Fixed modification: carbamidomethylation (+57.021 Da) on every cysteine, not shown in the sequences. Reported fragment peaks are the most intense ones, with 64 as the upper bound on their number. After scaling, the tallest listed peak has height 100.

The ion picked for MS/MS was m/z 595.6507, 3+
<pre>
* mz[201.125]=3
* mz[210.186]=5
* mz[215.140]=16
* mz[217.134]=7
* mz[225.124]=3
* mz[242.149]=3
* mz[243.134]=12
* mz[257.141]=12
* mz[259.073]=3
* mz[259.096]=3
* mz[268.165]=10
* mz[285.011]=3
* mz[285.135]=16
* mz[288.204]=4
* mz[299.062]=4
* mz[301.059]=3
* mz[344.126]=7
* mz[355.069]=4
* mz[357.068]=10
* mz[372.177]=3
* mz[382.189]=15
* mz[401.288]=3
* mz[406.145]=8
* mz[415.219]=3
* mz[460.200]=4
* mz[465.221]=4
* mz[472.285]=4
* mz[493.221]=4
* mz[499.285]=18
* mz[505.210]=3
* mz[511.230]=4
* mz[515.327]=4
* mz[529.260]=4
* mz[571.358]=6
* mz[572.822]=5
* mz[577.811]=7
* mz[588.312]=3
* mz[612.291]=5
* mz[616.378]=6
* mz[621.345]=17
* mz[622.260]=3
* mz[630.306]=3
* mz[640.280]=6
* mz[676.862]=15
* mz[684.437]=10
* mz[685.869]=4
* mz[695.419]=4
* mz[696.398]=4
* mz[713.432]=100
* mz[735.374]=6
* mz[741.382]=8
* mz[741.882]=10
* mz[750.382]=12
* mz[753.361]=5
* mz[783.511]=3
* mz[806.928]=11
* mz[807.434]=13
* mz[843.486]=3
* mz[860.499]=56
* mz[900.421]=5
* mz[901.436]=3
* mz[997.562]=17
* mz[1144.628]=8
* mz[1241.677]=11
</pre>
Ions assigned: 288.20 y(2) +IR; 401.29 y(3) +L; 515.33 y(4) +N; 616.38 y(5) +T; 713.43 y(6) +P; 860.50 y(7) +F; 997.56 y(8) +H; 499.29 y(8)++; 1144.63 y(9) +F; 572.82 y(9)++; 1241.68 y(10) +P; 621.35 y(10)++; 685.87 y(11)++ +E; 750.38 y(12)++ +E; 806.93 y(13)++ +L; 415.22 b(4); 695.42 y(6)-H2O; 696.40 y(6)-NH3; 676.86 y(11)-H2O++; 741.38 y(12)-H2O++; 741.88 y(12)-NH3++; 268.17 b(3)-H2O; 215.14 TL internal; 225.12 LE-H2O internal; 243.13 LE internal; 257.14 FH-CO internal; 285.14 FH internal; 372.18 LEE internal; 382.19 PFH internal; 511.23 EPFH internal; 529.26 PFHF internal; 807.43 y(13)++ isotope
Putative peptide: ATLEEPFHFPTNLIR
Reliability: confident, 99%
Other candidates: -
Mods: none
Molecular formula: C83H125N21O23
Calculated monoisotopic mass: 1783.9257 Da
Mass error: +2.5 ppm
Share of listed intensity explained: 74%
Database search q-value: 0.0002
Source protein: Trans-1,2-dihydrobenzene-1,2-diol dehydrogenase (LOC113518095, A0A6J1WZW5)
Species: Galleria mellonella
Precursor neutral mass: 1783.930 Da
Order taken from the database: A1-T2, I14-R15

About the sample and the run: Organism of origin: Galleria mellonella. Sample details: material: saliva; time: larva; medium: beeswax. The digesting enzyme was trypsin. Mass spectrometer used: Q Exactive HF.